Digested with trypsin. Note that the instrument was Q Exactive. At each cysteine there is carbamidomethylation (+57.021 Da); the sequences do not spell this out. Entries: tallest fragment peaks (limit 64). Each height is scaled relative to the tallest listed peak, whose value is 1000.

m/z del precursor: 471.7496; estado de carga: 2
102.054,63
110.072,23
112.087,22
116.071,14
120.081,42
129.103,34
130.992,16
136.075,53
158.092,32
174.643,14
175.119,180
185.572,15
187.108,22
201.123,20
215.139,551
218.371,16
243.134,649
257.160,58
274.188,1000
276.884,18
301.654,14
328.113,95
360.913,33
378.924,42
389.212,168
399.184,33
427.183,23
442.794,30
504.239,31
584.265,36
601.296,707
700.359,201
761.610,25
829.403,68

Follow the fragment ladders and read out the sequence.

Precursor m/z 471.7496 at 2+ works out to 941.485 Da neutral mass.

y-ion ladder, read starting at the C-terminus, from H2O plus a proton (19.018):
y1 175.119: +156.101 = R
y2 274.188: +99.069 = V
y3 389.212: +115.024 = D
y4 504.239: +115.027 = D
y5 601.296: +97.057 = P
y6 700.359: +99.063 = V
y7 829.403: +129.044 = E
Subtract the last y ion from the whole peptide (MH+): 113.09 = L/I

For the matched peptide, IEVPDDVR, the calculated mass is 941.482 Da. The steps do not tell L from I, so the letters chosen there are not shown by the ladders.

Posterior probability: 99%
Annotation:
102.05 → E immonium
112.09 → R-NH3 immonium
158.09 → y1-NH3+
175.12 → y1+
215.14 → a2+
243.13 → b2+
257.16 → y2-NH3+
274.19 → y2+
328.11 → int PDD
389.21 → y3+
427.18 → int VPDD
504.24 → y4+
584.27 → y5-NH3+
601.30 → y5+
700.36 → y6+
829.40 → y7+